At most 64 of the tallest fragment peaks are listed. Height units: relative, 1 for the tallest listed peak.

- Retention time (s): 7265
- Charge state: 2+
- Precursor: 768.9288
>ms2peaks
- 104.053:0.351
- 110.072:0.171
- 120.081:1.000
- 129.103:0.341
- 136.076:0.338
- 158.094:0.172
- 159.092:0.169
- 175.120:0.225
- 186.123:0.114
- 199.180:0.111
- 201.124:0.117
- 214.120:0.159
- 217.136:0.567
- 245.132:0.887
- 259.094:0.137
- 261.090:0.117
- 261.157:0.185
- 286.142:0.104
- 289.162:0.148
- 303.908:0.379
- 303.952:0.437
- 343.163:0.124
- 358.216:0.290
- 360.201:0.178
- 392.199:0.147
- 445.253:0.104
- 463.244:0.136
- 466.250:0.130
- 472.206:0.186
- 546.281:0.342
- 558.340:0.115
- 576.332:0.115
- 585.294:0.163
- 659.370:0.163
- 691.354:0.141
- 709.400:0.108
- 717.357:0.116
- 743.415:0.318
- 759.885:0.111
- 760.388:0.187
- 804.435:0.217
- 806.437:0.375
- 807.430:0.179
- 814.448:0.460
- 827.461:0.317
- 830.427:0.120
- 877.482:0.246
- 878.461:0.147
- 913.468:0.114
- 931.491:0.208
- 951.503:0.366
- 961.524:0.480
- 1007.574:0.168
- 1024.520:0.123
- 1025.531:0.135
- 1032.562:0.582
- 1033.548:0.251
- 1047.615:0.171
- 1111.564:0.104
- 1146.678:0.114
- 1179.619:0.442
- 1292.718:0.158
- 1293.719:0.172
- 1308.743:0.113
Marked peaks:
m/z 175.120: y1
m/z 445.253: y4
m/z 558.340: y5
m/z 743.415: y7
m/z 814.448: y8
m/z 961.524: y9
m/z 1032.562: y10
m/z 1179.619: y11
m/z 1292.718: y12
m/z 245.132: b2
m/z 358.216: b3
m/z 576.332: b5
m/z 158.094: y1-NH3
m/z 217.136: a2
m/z 104.053: M immonium
m/z 120.081: F immonium
m/z 1293.719: y12 13C
Best match: MLLFAFANALAQAR
Probability correct: 0.90
Lower-ranked matches: none close
PTMs: none; Explained intensity: 42%; Bonds covered: 9 of 13; Protein: Large ribosomal subunit protein mL37 (Mrpl37, Q921S7); Protein positions: 313-326; Organism: Mus musculus; Neutral mass: 1535.843 Da
Looks chimeric with: DRLSASSLTMESFAFLWAGGR (3+, m/z 768.05): y3 289.162, y4 360.201, y5 546.281, b7 717.357, y7 806.437, b9 931.491, y10 1111.564

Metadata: Sample organism: Mus musculus. Sample details: genotype: wild type; health: healthy. Proteolysis was carried out with trypsin. The instrument in this experiment was Q Exactive HF-X; ions were fragmented by HCD.